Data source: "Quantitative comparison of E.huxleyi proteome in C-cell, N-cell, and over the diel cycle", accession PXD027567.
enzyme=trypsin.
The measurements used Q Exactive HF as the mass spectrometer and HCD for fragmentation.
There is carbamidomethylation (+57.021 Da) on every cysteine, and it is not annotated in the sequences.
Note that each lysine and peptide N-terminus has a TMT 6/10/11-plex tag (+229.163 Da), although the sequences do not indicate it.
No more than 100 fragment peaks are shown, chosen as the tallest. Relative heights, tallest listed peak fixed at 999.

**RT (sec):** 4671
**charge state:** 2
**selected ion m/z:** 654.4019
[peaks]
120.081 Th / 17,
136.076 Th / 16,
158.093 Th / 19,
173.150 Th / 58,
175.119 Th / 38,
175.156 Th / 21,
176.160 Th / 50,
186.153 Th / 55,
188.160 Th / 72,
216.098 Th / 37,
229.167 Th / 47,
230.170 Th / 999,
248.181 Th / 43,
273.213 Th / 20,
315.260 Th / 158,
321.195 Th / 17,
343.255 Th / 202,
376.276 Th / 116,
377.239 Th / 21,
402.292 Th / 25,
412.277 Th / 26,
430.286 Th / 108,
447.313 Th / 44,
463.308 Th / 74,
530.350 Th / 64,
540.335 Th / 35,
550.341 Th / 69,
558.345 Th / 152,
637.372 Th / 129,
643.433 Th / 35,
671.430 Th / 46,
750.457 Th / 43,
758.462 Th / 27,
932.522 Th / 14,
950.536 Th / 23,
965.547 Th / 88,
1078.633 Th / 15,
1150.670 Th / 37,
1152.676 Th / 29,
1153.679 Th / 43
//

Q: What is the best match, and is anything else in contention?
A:
  LSQLSSSK	high

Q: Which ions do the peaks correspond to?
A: 216.098 internal-SQ, 230.170 whole tag, 315.260 a1, 343.255 b1, 376.276 y1, 402.292 a2, 412.277 b2-H2O, 430.286 b2, 463.308 y2, 530.350 a3, 540.335 b3-H2O, 550.341 y3, 558.345 b3, 637.372 y4, 643.433 a4, 671.430 b4, 750.457 y5, 758.462 b5, 932.522 b7, 965.547 y7

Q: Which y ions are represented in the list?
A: y1, y2, y3, y4, y5 and y7.